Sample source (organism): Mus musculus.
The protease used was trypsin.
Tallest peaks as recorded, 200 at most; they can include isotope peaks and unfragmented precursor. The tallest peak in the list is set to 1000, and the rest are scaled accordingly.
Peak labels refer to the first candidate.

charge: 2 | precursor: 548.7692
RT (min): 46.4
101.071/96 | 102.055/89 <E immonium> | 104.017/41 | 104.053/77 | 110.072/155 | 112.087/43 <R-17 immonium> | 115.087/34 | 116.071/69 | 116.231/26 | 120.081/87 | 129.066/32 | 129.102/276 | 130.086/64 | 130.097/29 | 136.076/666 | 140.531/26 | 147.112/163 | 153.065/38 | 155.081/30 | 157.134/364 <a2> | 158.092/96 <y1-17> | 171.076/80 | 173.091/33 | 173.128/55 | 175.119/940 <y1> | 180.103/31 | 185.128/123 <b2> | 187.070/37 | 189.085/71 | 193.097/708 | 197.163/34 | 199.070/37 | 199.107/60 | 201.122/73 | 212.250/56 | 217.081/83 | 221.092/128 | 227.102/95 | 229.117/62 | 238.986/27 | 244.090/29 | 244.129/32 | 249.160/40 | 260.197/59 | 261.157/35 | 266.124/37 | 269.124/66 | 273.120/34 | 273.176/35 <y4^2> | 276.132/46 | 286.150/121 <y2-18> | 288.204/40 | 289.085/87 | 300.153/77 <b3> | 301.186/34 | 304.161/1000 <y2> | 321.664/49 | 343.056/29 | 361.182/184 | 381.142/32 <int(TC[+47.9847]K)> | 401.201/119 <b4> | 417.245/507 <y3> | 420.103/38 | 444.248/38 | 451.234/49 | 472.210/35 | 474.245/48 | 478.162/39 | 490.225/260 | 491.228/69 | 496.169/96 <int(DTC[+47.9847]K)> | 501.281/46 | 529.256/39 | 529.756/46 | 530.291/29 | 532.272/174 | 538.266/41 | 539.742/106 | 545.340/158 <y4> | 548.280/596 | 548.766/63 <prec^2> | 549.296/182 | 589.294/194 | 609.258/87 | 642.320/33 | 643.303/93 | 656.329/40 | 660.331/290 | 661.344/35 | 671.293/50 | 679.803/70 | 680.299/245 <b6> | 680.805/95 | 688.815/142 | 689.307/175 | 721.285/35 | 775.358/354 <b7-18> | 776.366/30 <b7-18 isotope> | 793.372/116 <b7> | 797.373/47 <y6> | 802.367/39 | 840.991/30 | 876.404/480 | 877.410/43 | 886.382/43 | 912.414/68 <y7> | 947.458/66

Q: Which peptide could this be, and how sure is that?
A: ALDTC[+47.9847]KIER
Conf.: 90%

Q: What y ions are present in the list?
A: y1, y2, y3, y4, y6 and y7.

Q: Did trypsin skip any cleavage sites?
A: 1, located after K6.

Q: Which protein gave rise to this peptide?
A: Microsomal triglyceride transfer protein large subunit (Mttp, O08601), residues 190 to 198.

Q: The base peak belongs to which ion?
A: m/z 304.161 is identified as y2, representing the last 2 residues (ER), charge 1+.